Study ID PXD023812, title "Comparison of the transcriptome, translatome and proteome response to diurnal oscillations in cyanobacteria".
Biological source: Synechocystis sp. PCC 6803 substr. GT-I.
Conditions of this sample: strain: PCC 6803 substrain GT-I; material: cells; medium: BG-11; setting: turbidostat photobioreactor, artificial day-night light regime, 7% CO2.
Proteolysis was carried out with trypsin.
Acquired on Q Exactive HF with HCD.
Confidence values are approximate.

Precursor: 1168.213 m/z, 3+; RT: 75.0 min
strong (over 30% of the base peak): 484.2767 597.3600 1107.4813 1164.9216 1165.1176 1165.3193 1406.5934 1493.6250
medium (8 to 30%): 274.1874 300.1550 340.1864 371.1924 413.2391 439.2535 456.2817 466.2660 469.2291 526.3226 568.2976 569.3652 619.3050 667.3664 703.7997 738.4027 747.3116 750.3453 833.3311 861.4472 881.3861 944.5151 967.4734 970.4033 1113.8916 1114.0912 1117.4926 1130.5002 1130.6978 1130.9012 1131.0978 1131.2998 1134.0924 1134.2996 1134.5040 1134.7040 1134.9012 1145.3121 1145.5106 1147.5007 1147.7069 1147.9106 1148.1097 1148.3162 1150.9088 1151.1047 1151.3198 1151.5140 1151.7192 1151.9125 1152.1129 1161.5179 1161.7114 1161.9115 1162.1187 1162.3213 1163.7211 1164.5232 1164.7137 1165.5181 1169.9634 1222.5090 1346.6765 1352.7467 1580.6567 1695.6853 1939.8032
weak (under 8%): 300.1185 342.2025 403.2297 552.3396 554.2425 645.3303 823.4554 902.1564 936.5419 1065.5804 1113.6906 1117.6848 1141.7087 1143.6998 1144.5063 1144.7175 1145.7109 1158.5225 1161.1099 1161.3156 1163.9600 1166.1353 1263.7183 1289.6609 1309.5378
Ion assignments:
274.19  y2
300.12  int PSD
300.16  int LAD
340.19  int LPE
342.20  int DLL
371.19  b4
403.23  y3
413.24  int LADL
439.25  int DLLP
456.28  a5
466.27  b5-H2O
469.23  int PEIE
484.28  b5
554.24  y9^2+
568.30  int PEIEV
569.37  a6
597.36  b6
619.31  y5
667.37  int PEIEVV
703.80  y12^2+
747.31  y13^2+
750.35  y6
823.46  b8
881.39  y7
936.54  b9
970.40  y17^2+
1065.58  b10
1107.48  y9
1222.51  y10
1263.72  b12
1309.54  y11
1406.59  y12
1493.63  y13
1580.66  y14
1695.69  y15
1939.80  y17
Likeliest peptide: ALADLLPEIEVVANDPFN(+0.98)SSPSDPEMMSEEVR
Chance of being right: 98%
PTMs: deamidation on N18
Molecular formula: C150H236N36O56S2
Monoisotopic mass: 3501.6167 Da
Matched intensity: 43%
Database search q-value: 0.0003
Neutral mass: 3501.617 Da